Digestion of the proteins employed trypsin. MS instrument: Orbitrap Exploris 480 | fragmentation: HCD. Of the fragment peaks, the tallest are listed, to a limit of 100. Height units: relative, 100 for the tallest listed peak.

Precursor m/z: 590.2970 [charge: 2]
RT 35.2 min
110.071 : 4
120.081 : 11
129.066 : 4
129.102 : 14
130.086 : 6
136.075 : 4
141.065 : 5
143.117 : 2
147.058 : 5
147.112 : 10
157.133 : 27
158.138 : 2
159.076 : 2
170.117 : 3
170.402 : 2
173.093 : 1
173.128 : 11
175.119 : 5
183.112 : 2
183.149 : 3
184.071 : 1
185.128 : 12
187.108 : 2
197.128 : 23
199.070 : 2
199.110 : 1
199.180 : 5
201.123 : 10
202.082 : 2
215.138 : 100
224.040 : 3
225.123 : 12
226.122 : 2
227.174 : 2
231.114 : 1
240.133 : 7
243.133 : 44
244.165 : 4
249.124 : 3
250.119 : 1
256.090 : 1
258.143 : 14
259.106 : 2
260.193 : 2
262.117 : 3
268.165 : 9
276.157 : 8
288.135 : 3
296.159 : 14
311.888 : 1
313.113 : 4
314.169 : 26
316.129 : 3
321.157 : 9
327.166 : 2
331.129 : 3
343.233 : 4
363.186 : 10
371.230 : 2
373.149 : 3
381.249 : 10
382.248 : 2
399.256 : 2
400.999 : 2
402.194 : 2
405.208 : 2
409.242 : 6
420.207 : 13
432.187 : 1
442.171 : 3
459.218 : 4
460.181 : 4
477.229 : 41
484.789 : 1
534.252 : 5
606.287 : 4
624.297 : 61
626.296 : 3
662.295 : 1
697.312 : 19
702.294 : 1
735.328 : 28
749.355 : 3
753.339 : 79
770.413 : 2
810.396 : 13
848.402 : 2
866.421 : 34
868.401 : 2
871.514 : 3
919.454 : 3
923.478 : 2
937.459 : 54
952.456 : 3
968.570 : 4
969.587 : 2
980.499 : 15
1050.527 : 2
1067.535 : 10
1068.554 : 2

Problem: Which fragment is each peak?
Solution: 147.112 = y1; 276.157 = y2; 363.186 = y3; 420.207 = y4; 477.229 = y5; 624.297 = y6; 753.339 = y7; 866.421 = y8; 937.459 = y9; 243.133 = b2; 314.169 = b3; 129.102 = y1-H2O; 130.086 = y1-NH3; 258.143 = y2-H2O; 402.194 = y4-H2O; 459.218 = y5-H2O; 606.287 = y6-H2O; 735.328 = y7-H2O; 919.454 = y9-H2O; 225.123 = b2-H2O; 296.159 = b3-H2O; 409.242 = b4-H2O; 215.138 = a2; 157.133 = int(LA-CO); 184.071 = int(GGS-H2O); 185.128 = int(LA); 202.082 = int(GGS); 262.117 = int(FGG); 120.081 = F immonium; 158.138 = int(LA-CO) M+1

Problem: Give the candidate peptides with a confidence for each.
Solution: ELAIEFGGSEK, 99%

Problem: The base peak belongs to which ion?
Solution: The peak at m/z 215.138 is assigned to a2, which represents the first 2 residues (EL), charge 1+, minus CO.

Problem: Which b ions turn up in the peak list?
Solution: b2 and b3.

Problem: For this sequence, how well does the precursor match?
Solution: The deviation from the calculated m/z of 590.2982 is -2.1 ppm.

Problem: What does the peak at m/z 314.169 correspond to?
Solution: The peak at m/z 314.169 comes from b3, that is, the first 3 residues (ELA), charge 1+.